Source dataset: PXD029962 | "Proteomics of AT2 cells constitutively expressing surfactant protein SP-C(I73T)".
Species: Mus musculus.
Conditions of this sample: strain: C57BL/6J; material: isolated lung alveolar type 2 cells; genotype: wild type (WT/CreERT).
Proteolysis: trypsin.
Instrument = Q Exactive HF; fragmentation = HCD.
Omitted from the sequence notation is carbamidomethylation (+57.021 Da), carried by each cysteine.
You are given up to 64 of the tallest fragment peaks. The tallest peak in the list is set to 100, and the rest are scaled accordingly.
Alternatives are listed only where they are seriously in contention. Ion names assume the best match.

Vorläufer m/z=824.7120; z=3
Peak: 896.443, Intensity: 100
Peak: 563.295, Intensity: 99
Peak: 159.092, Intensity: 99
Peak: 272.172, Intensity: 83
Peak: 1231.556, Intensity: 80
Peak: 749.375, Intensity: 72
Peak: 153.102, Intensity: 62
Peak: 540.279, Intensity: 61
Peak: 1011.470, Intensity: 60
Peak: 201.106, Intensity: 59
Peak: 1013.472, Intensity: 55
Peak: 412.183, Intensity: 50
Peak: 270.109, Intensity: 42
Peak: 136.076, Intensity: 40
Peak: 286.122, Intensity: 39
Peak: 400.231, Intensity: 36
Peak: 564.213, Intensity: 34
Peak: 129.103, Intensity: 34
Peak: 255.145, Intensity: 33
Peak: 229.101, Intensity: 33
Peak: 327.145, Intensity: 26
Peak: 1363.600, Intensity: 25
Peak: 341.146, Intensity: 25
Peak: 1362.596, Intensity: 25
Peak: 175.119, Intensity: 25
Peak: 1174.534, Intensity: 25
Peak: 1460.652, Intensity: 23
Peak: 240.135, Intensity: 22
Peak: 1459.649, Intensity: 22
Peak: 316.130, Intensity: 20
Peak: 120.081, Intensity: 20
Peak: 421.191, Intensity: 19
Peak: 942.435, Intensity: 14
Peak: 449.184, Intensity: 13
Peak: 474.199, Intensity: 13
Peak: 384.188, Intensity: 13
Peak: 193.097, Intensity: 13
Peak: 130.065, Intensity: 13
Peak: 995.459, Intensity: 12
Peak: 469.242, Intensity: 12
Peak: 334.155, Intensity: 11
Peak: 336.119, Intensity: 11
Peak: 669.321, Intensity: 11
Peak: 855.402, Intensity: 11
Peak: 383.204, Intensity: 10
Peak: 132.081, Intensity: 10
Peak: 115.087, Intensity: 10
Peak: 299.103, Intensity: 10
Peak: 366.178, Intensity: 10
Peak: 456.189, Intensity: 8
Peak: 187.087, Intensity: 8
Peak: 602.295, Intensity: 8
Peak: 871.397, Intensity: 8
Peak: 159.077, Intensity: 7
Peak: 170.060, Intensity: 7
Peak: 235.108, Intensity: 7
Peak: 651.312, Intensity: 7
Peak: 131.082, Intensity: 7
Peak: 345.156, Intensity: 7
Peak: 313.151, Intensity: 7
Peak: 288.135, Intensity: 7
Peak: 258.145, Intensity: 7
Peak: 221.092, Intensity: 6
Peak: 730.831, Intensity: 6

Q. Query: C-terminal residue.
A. Arginine (R)

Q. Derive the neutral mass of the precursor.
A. Neutral mass: 2471.114 Da; formula: (m/z − 1.00728) × 3.

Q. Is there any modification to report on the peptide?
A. No modification to report.

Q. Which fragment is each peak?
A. 175.119: y1 | 272.172: y2 | 400.231: y3 | 563.295: y4 | 749.375: y5 | 896.443: y6 | 1011.470: y7 | 1174.534: y8 | 1231.556: y9 | 1362.596: y10 | 1459.649: y11 | 159.077: b2 | 345.156: b3 | 474.199: b4 | 602.295: b5 | 871.397: b8 | 942.435: b9 | 1013.472: b10 | 255.145: y2-NH3 | 383.204: y3-NH3 | 327.145: b3-H2O | 456.189: b4-H2O | 995.459: b10-H2O | 131.082: a2 | 193.097: internal GY-CO | 201.106: internal PM-CO | 221.092: internal GY | 229.101: internal PM | 240.135: internal AAP | 258.145: internal EK | 270.109: internal PGD | 286.122: internal PMG | 288.135: internal TW | 316.130: internal WE | 334.155: internal FW | 336.119: internal GYD | 341.146: internal PGDA | 412.183: internal PGDAA | 449.184: internal DFW | 564.213: internal PMGYD | 120.081: immonium F | 136.076: immonium Y | 159.092: immonium W | 1363.600: y10 isotope | 1460.652: y11 isotope

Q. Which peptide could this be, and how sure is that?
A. GTWEKPGDAAPMGYDFWYQPR (99%)

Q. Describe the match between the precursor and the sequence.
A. Referenced to the computed m/z of 824.7074, the error is +5.5 ppm.

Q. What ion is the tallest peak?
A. mz=896.443; ion=y6; description=the last 6 residues (FWYQPR), charge 1+

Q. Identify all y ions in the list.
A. y1, y2, y3, y4, y5, y6, y7, y8, y9, y10 and y11.

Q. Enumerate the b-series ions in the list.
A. b2, b3, b4, b5, b8, b9 and b10.